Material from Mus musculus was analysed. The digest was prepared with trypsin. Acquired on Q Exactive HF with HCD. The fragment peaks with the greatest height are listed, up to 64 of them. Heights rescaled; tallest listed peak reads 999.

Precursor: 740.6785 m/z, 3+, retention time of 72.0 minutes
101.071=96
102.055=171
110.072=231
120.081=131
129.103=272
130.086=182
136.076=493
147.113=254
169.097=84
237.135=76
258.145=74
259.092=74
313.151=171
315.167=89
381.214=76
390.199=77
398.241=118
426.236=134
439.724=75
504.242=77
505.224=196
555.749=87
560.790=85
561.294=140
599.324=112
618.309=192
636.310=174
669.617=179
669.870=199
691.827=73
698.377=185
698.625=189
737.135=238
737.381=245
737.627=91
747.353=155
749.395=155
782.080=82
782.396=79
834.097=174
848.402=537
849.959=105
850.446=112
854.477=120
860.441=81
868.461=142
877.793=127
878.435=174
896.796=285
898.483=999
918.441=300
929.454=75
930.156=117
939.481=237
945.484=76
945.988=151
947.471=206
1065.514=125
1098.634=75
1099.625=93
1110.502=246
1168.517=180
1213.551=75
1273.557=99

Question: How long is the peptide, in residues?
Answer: 20 residues in total.

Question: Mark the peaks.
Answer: y1+ (147.11) | y3+ (390.20) | y4+ (505.22) | y5+ (618.31) | y6+ (747.35) | y7+ (848.40) | y8+ (947.47) | y10+ (1213.55) | b2+ (237.14) | b7+ (636.31) | b8+ (749.40) | b9+ (878.44) | b9++ (439.72) | b10++ (504.24) | b11+ (1110.50) | b11++ (555.75) | b12+ (1273.56) | y1-H2O+ (129.10) | y1-NH3+ (130.09) | y8-H2O+ (929.45) | a9+ (850.45) | internal PSGA (313.15) | internal PSGAL (426.24) | imm(Q) (101.07) | imm(E) (102.06) | imm(H) (110.07) | imm(Y) (136.08)

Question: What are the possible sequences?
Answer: VHSPSGALEECYVTEIDQDK
Assignment confidence: secure

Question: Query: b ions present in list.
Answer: b2, b7, b8, b9, b10, b11 and b12.

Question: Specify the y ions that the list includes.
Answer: y1, y3, y4, y5, y6, y7, y8 and y10.

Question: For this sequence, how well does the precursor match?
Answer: Theoretical m/z = 740.6757, thus error = +3.8 ppm.

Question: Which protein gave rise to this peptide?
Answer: Filamin-A (Flna, Q8BTM8), residues 2368 to 2387.